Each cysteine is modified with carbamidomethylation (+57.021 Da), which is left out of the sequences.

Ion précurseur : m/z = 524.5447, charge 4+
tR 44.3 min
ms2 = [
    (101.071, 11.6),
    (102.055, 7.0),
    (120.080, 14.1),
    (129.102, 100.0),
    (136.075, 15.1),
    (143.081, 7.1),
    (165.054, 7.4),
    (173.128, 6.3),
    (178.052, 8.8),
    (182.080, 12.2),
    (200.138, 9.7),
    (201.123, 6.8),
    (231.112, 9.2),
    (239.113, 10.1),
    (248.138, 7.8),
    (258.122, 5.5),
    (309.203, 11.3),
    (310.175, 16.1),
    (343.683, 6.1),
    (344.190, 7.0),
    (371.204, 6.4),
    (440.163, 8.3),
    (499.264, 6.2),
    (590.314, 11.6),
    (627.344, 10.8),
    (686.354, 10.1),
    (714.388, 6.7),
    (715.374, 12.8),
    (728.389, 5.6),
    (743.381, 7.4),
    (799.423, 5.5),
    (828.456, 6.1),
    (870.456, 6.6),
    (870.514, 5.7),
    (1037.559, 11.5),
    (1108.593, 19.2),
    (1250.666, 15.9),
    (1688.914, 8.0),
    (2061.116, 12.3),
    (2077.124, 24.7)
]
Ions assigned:
| m/z | ion |
|---|---|
| 182.080 | y(1) |
| 310.175 | y(2) |
| 1037.559 | y(9) |
| 1108.593 | y(10) |
| 590.314 | y(11)^2+ |
| 1250.666 | y(12) |
| 1688.914 | y(16)-H2O |
| 258.122 | b(2)-H2O |
| 371.204 | b(3)-H2O |
| 499.264 | b(4)-H2O |
| 714.388 | b(6)-H2O |
| 715.374 | b(6)-NH3 |
| 828.456 | b(7)-NH3 |
| 101.071 | a(1) |
| 248.138 | a(2) |
| 143.081 | AA internal |
| 173.128 | SL-CO internal |
| 200.138 | AK internal |
| 201.123 | SL internal |
| 344.190 | QKS internal |
| 102.055 | imm. E |
| 120.080 | imm. F |
| 136.075 | imm. Y |
Top hit: QFLQKSLAAATGKQELAKY [fairly high, 90%]
PTMs: none
Calculated mass: 2094.1473 Da
Bonds covered: 6 of 18
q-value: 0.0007
Protein: Somatostatin (Sst, P60041)

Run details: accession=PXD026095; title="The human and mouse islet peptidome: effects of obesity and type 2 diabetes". Species listed for the study: Homo sapiens and Mus musculus. Data were acquired on peptides that had not been treated with a protease. Spectrometer: Q Exactive.